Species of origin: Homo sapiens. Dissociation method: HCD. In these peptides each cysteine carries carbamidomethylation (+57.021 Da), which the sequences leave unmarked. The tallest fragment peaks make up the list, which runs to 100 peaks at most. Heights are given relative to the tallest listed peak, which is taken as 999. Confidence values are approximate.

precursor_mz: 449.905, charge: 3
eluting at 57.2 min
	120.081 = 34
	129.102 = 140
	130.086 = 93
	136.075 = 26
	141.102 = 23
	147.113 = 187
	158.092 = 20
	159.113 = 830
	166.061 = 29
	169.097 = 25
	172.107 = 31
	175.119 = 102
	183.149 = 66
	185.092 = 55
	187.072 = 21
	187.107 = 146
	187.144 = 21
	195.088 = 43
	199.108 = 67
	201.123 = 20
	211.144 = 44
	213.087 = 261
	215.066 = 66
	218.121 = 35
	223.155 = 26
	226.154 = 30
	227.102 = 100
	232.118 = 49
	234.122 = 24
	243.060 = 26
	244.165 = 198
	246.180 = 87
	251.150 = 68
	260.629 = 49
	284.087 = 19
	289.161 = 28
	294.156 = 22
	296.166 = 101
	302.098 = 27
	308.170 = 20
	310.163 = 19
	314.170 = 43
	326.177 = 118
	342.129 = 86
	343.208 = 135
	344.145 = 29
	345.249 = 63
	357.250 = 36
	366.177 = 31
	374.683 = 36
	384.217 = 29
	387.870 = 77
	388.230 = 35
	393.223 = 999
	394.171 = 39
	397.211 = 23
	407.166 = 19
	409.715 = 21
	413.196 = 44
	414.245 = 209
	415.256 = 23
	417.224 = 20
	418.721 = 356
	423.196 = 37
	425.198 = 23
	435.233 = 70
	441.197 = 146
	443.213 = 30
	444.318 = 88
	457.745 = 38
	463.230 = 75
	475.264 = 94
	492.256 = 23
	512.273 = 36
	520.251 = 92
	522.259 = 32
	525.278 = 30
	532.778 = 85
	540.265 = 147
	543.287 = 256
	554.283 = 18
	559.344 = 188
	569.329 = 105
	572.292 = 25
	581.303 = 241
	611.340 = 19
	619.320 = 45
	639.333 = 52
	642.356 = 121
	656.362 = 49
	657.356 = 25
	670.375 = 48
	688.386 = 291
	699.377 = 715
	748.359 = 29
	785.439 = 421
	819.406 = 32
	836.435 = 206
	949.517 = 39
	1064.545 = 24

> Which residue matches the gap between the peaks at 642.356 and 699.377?
Difference 57.021, in line with glycine (G) (residue mass 57.021).

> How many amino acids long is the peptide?
Residues: 13.

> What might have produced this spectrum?
1. SVPDIHGVEAPAR | 0.99

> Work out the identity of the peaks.
175.119 is y1, 343.208 is y3, 172.107 is y3++, 414.245 is y4, 543.287 is y5, 642.356 is y6, 699.377 is y7, 836.435 is y8, 418.721 is y8++, 949.517 is y9, 475.264 is y9++, 1064.545 is y10, 532.778 is y10++, 581.303 is y11++, 387.870 is y11+++, 187.107 is b2, 512.273 is b5, 158.092 is y1-NH3, 525.278 is y5-H2O, 819.406 is y8-NH3, 409.715 is y8-H2O++, 572.292 is y11-H2O++, 169.097 is b2-H2O, 159.113 is a2, 294.156 is HGV internal, 308.170 is IHG internal, 366.177 is DIH internal, 423.196 is DIHG internal, 463.230 is PDIH internal, 520.251 is PDIHG internal, 619.320 is PDIHGV internal